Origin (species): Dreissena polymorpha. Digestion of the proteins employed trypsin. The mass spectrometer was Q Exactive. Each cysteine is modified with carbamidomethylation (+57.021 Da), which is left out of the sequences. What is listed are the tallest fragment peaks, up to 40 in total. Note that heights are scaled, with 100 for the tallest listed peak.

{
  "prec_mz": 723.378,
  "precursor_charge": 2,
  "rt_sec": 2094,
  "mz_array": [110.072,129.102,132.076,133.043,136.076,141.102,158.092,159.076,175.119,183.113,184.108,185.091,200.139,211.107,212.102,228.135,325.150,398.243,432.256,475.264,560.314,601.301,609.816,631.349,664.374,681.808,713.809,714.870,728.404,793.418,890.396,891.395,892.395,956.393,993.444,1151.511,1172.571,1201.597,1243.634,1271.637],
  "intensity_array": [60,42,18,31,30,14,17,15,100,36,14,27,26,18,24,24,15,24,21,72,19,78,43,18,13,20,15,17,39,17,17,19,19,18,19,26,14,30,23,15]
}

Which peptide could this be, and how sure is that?
INPGDREVAGYVR
Confidence in the match: very strong, 99%

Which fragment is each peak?
imm. Y	136.076
y1-NH3	158.092
y1	175.119
internal NP-CO	184.108
a2	200.139
b2-NH3	211.107
internal NP	212.102
b2	228.135
y8++	475.264
y11-NH3++	601.301
y11++	609.816
y6	664.374
prec-NH3++	714.870
y7	793.418
b11	1172.571
y11-NH3	1201.597
a12	1243.634
b12	1271.637

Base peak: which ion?
m/z 175.119 is y1: the last residue (R), charge 1+.

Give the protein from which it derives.
Carboxypeptidase (DPMN_057838, A0A9D4C0Z6), residues 425 to 437.

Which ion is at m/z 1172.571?
At m/z 1172.571 the ion is b11, which denotes the first 11 residues (INPGDREVAGY), charge 1+.

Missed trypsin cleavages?
Missed sites: 1, after R6.